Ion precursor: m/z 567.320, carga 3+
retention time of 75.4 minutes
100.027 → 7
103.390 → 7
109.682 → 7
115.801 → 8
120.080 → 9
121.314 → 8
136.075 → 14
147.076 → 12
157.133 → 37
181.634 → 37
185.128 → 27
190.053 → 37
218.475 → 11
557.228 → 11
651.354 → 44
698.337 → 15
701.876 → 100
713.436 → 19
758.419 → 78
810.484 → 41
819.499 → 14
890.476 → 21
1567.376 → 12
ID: ALLTGYRDPPAGISIR, probability 0.90
Calculated monoisotopic mass: 1698.9417 Da
Explained intensity: 66%
Bond coverage: 5 of 15
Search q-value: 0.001
Observed mass: 1698.938 Da
Order taken from the database: A1-L2, G5-D8, P10-R16
Fragment ions:
136.08 → imm Y
157.13 → a2+
185.13 → b2+
651.35 → y12++
701.88 → y13++
713.44 → y7+
758.42 → y14++
810.48 → y8+
890.48 → b8+

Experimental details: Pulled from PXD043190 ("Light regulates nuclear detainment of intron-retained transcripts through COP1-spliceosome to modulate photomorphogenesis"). Taxon: Arabidopsis thaliana. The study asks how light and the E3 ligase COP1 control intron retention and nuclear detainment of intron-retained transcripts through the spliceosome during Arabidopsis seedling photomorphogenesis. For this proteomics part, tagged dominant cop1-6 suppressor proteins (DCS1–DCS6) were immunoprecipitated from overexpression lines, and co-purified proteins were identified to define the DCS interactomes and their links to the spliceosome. Conditions of this sample: genotype: DCS2 overexpression (YFP tag); treatment: immunoprecipitation bait DCS2 (YFP tag). The digesting enzyme was trypsin. Peptides were fragmented with HCD and the spectra were recorded on Orbitrap Fusion.